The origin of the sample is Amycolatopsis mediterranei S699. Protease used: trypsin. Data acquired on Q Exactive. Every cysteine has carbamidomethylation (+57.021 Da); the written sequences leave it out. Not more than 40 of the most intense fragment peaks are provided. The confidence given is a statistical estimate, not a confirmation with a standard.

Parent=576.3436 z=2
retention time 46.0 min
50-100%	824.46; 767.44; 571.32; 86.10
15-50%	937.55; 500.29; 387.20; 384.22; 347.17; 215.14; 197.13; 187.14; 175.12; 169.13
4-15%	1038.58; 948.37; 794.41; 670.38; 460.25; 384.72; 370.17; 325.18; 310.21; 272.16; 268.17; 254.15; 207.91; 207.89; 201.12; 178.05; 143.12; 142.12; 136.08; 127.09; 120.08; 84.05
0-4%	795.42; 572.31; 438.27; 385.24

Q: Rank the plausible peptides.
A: ITLGPVAIPDR (confidence 0.99)

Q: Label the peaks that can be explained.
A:
  175.12 y1 +R
  387.20 y3 +PD
  500.29 y4 +I
  571.32 y5 +A
  670.38 y6 +V
  767.44 y7 +P
  384.22 y7(2+)
  824.46 y8 +G
  937.55 y9 +L
  1038.58 y10 +T
  215.14 b2 +IT
  385.24 b4 +LG
  370.17 y3-17
  197.13 b2-18
  310.21 b3-18
  187.14 a2
  254.15 internal-GPV
  268.17 internal-LGP
  272.16 internal-TLG
  325.18 internal-GPVA
  86.10 L/I immonium